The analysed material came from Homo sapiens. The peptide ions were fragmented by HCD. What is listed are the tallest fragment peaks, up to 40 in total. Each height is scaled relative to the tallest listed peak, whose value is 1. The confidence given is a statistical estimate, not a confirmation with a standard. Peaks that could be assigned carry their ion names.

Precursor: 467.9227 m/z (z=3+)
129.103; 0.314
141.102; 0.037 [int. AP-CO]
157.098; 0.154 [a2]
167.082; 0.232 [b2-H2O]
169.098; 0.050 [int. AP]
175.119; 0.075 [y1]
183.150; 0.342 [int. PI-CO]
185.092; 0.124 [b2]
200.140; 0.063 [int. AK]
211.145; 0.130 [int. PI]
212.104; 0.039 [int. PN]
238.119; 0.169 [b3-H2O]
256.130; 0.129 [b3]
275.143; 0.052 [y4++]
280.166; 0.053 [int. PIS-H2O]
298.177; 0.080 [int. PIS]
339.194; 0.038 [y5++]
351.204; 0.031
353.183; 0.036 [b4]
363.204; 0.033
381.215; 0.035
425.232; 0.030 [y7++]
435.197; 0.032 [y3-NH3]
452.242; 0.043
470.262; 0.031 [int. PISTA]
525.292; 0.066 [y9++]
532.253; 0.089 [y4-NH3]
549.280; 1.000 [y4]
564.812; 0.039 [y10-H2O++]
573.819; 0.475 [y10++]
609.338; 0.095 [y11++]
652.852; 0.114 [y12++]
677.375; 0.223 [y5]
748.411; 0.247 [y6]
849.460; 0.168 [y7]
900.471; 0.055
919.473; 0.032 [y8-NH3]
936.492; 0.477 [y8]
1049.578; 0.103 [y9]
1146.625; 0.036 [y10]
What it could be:
  PSAPISTAKPNYR [firm, 99%]
Modified residues: none
Theoretical neutral mass: 1400.7412 Da
Protein match: Pro-interleukin-16 (IL16, Q14005)
Residues the ladder does not order: P10-Y12